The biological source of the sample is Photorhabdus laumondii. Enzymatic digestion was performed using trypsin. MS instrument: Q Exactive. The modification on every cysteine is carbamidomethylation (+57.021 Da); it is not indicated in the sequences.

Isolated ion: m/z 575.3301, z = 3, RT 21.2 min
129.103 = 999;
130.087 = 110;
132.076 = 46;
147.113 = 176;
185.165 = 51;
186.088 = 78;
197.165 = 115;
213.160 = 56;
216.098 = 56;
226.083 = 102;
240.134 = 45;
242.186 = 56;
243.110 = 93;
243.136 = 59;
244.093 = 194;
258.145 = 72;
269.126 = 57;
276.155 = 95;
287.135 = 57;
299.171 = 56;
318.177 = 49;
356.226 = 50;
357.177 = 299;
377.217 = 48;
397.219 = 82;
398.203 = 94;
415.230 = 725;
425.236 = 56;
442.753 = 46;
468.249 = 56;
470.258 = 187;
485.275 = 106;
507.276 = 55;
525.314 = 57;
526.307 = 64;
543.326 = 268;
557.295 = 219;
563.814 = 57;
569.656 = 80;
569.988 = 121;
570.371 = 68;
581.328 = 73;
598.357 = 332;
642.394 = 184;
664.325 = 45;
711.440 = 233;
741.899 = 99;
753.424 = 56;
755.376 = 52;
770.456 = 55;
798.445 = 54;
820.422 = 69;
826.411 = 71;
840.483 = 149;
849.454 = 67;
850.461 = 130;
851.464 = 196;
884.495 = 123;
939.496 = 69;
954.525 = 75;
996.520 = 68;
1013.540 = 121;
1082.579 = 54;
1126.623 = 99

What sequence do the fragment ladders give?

The precursor appears at m/z 575.3301 with charge 3+; its neutral mass is 1722.968 Da.

Reading the y ions from the C-terminus, with water plus a proton (19.018) as the start:
y1 147.113: +128.095 = K
y3 318.177: +171.064 = perhaps G + N (order unknown)
y4 415.230: +97.053 = P
y5 543.326: +128.096 = K
y6 642.394: +99.068 = V
y7 770.456: +128.062 = Q
y8 884.495: +114.039 = N
y9 1013.540: +129.045 = E
y10 1126.623: +113.083 = L/I
Subtract the last y ion from the whole peptide (MH+): 597.35 = a gap, not read here

b series (read from the N-terminus; start 1.007, a proton):
b2 242.186: +241.179 = perhaps K + L/I (order unknown)
b3 356.226: +114.040 = N
b4 485.275: +129.049 = E
b5 598.357: +113.082 = L/I
b6 711.440: +113.083 = L/I
b7 840.483: +129.043 = E
b8 954.525: +114.042 = N
b9 1082.579: +128.054 = Q

Partial sequence: [241.179]NELLENQVKP[171.064]K. L = Leu or Ile.

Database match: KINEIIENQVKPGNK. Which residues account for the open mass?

The gap of 241.179 is KI, calculated 241.179.
The gap of 171.064 is GN, calculated 171.064.
Calculated mass 1722.963 Da; observed 1722.968 Da.

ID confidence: almost certain, 99%
Explained peaks:
  129.103 y1-H2O
  130.087 y1-NH3
  147.113 y1
  216.098 internal-NE-CO
  226.083 internal-NE-H2O
  242.186 b2
  243.110 internal-NQ
  243.136 internal-EI
  244.093 internal-NE
  269.126 internal-PGN
  318.177 y3
  356.226 b3
  357.177 internal-INE
  377.217 y7-NH3(2+)
  397.219 y4-H2O
  398.203 y4-NH3
  415.230 y4
  442.753 y8(2+)
  468.249 b4-NH3
  470.258 internal-INEI
  485.275 b4
  507.276 y9(2+)
  543.326 y5
  563.814 y10(2+)
  569.656 parent-NH3(3+)
  569.988 parent-NH3(3+) 13C
  581.328 b5-NH3
  598.357 b5
  642.394 y6
  711.440 b6
  741.899 y13(2+)
  753.424 y7-NH3
  770.456 y7
  798.445 y14(2+)
  840.483 b7
  884.495 y8
  954.525 b8
  996.520 y9-NH3
  1013.540 y9
  1082.579 b9
  1126.623 y10